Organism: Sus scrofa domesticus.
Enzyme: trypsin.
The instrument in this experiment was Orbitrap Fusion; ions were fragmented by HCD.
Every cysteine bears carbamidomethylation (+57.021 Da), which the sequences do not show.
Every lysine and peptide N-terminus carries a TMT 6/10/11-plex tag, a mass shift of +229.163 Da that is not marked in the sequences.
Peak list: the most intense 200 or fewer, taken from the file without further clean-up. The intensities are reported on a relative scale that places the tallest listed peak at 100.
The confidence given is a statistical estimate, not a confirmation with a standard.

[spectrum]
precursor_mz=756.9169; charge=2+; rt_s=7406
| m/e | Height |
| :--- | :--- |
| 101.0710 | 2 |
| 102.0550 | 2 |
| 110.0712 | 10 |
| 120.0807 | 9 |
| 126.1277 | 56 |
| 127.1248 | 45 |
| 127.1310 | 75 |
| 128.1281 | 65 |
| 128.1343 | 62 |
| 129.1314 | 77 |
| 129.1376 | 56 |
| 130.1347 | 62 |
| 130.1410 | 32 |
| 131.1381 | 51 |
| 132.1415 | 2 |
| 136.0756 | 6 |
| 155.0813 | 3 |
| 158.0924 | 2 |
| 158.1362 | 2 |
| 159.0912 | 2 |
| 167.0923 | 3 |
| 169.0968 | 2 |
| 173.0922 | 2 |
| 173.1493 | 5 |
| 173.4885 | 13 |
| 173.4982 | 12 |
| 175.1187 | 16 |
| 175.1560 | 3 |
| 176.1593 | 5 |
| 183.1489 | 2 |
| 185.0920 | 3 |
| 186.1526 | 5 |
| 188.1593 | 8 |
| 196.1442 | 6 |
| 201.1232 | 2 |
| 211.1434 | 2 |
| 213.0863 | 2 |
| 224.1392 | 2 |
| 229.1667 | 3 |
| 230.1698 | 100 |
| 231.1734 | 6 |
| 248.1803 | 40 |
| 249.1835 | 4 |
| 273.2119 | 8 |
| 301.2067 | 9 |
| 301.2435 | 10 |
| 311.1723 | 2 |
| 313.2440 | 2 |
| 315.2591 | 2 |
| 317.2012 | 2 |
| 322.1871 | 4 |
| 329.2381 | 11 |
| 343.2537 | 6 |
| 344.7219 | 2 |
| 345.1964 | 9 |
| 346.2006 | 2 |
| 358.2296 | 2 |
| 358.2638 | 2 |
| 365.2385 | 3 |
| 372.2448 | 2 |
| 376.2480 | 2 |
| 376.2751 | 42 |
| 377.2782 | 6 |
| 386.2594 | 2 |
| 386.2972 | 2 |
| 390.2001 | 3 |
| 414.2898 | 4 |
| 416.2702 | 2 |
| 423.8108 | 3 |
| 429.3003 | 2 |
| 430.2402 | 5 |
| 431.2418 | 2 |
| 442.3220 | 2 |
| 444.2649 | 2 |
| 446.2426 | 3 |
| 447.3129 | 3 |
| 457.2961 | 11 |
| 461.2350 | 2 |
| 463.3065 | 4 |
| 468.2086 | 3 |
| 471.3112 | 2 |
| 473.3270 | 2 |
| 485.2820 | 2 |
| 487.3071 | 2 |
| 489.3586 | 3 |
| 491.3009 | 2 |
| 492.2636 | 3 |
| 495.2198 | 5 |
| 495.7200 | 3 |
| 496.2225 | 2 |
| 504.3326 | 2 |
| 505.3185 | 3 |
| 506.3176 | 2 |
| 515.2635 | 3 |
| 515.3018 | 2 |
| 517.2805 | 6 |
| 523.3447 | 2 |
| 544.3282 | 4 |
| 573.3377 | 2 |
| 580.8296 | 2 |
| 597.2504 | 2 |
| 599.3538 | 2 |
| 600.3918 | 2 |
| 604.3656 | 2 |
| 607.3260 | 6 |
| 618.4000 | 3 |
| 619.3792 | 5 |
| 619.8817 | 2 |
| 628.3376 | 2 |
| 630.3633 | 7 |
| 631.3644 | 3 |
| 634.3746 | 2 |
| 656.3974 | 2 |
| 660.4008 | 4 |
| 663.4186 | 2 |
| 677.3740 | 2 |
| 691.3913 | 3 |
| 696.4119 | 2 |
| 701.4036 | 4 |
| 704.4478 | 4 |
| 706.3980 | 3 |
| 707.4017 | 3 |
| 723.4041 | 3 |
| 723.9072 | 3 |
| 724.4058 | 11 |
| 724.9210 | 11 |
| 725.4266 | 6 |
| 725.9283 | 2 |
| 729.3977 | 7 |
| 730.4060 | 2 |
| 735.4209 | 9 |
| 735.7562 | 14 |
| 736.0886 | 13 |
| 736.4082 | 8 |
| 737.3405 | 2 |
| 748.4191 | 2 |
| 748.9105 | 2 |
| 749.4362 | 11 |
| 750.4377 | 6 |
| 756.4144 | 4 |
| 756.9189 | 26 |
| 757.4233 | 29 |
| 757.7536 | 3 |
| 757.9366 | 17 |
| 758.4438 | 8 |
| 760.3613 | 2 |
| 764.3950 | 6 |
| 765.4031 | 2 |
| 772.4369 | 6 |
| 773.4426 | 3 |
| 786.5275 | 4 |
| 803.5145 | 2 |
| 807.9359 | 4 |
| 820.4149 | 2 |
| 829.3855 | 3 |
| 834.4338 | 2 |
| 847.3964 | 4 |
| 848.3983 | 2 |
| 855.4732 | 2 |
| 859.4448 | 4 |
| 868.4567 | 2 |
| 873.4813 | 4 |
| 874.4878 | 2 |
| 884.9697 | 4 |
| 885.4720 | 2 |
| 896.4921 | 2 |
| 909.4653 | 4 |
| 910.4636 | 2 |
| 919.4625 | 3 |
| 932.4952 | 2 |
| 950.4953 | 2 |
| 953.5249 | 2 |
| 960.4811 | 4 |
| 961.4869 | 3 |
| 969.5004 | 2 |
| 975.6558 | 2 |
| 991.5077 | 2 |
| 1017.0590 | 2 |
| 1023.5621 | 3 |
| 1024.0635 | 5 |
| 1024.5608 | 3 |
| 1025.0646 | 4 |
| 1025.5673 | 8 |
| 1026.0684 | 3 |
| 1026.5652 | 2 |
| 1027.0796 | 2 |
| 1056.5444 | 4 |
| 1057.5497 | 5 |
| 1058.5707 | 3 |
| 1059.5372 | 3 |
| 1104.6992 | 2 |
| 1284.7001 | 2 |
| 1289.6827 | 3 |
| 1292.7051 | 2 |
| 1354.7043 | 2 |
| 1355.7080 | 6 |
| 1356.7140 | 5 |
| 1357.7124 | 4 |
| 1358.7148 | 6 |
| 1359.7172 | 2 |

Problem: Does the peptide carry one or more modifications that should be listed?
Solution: No, none.

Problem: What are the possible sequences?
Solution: VQFCPFEK
Confidence in the match: 99%

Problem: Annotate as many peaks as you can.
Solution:
101.0710,Imm-Q
102.0550,Imm-E
120.0807,Imm-F
126.1277,reporter ion
127.1248,reporter ion
127.1310,reporter ion
128.1281,reporter ion
128.1343,reporter ion
129.1314,reporter ion
129.1376,reporter ion
130.1347,reporter ion
130.1410,reporter ion
131.1381,reporter ion
132.1415,reporter ion isotope
230.1698,cleaved tag
231.1734,cleaved tag isotope
301.2435,a1
329.2381,b1
358.2638,y1-18
376.2751,y1
377.2782,y1 isotope
429.3003,a2
457.2961,b2
487.3071,y2-18
505.3185,y2
604.3656,b3
634.3746,y3-18
749.4362,y4
750.4377,y4 isotope
756.9189,parent^2
757.4233,parent^2 isotope
764.3950,b4
765.4031,b4 isotope
909.4653,y5
910.4636,y5 isotope
1056.5444,y6
1057.5497,y6 isotope

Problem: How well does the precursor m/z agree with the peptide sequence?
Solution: A theoretical m/z of 756.9179 puts the error at -1.3 ppm.

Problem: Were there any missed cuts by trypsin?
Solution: Missed cleavages: none.

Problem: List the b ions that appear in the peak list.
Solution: b1, b2, b3 and b4.